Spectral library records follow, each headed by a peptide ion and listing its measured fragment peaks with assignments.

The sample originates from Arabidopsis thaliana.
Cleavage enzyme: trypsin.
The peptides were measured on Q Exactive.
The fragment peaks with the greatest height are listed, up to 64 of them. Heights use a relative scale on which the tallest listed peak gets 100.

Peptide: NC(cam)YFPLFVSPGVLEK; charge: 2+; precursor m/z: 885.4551
{347.142, 11} {438.143, 36} [b3]
{457.287, 4} {472.277, 7}
{496.276, 3} [internal-PGVLE] {544.313, 4} [internal-PLFVS]
{557.222, 2} [a4] {585.214, 3} [b4]
{624.376, 2} [y6-H2O] {642.385, 35} [y6]
{729.420, 19} [y7] {797.450, 3}
{828.491, 8} [y8] {855.500, 14}
{970.527, 8} {975.552, 12} [y9]
{1088.628, 4} [y10] {1099.557, 7}
{1185.692, 100} [y11] {1332.763, 22} [y12]
{1495.828, 15} [y13]
Chance of being right: 99%

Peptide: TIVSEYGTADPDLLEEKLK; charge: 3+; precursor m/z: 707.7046
{508.207, 6} {517.341, 4} [y4]
{542.818, 14} [y9++] {568.297, 3} [internal-PDLLE]
{583.324, 3} {600.333, 7} [y10++]
{624.331, 9} {628.361, 4} [y5-H2O]
{646.385, 8} [y5] {665.846, 4}
{674.853, 7} {698.372, 9}
{714.880, 8} [y13++] {724.284, 2}
{747.444, 4} {757.436, 6}
{759.468, 9} [y6] {765.497, 3}
{770.410, 4} {775.391, 4}
{787.406, 5} [y14-H2O++] {796.411, 13} [y14++]
{825.437, 5} {855.522, 2} [y7-NH3]
{872.548, 11} [y7] {874.453, 5}
{904.459, 14} [y16++] {920.504, 4}
{927.028, 5} {938.515, 7}
{953.992, 9} [y17++] {984.547, 7}
{987.570, 11} [y8] {1084.627, 100} [y9]
{1172.620, 7} {1199.654, 35} [y10]
{1270.693, 26} [y11] {1371.738, 12} [y12]
{1428.766, 39} [y13] {1591.826, 12} [y14]
Chance of being right: 99%